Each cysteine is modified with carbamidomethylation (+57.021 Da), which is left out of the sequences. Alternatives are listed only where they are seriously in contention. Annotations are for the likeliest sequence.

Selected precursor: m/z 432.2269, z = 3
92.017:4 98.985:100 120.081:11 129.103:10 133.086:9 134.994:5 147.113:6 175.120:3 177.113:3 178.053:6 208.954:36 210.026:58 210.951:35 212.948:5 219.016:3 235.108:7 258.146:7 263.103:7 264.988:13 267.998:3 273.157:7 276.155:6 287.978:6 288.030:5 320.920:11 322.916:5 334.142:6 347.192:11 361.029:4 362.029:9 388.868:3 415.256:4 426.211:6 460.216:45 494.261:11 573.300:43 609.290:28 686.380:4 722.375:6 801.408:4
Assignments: 120.08 -> imm F; 129.10 -> y1-H2O; 147.11 -> y1; 258.15 -> y2-H2O; 276.16 -> y2; 334.14 -> internal DFA; 347.19 -> y3; 460.22 -> b4; 494.26 -> y4; 573.30 -> b5; 609.29 -> y5; 686.38 -> b6; 722.38 -> y6; 801.41 -> b7
Proposed sequence: SRTDLLDFAEK - 0.99
Modified residues: none
Observed mass: 1293.659 Da
Order taken from the database: S1-D4

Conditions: Digestion of the proteins employed trypsin. Which instrument? Q Exactive.